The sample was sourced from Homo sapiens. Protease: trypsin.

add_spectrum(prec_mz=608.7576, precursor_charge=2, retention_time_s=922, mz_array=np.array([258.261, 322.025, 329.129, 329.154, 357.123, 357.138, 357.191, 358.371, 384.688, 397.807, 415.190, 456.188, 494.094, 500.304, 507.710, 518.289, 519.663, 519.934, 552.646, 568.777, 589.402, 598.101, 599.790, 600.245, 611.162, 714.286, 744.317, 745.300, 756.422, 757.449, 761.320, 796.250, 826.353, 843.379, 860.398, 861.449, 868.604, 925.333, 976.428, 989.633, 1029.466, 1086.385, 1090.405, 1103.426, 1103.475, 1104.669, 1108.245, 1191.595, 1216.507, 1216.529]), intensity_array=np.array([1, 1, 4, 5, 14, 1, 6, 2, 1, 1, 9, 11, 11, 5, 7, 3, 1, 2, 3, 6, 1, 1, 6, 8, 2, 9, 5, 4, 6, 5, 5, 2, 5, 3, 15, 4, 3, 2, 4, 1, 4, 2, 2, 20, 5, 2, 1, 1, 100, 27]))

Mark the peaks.
518.289 y4; 761.320 y5; 860.398 y6; 1103.426 y7; 357.123 b2; 456.188 b3; 843.379 y6-NH3; 1086.385 y7-NH3; 329.129 a2; 600.245 precursor-NH3++; 1216.507 precursor

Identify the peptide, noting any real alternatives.
1) IY[Phospho]VY[Phospho]ENKK: 99%

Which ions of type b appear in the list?
b2 and b3.

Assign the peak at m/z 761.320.
m/z 761.320, ion y5, the last 5 residues (YENKK), charge 1+.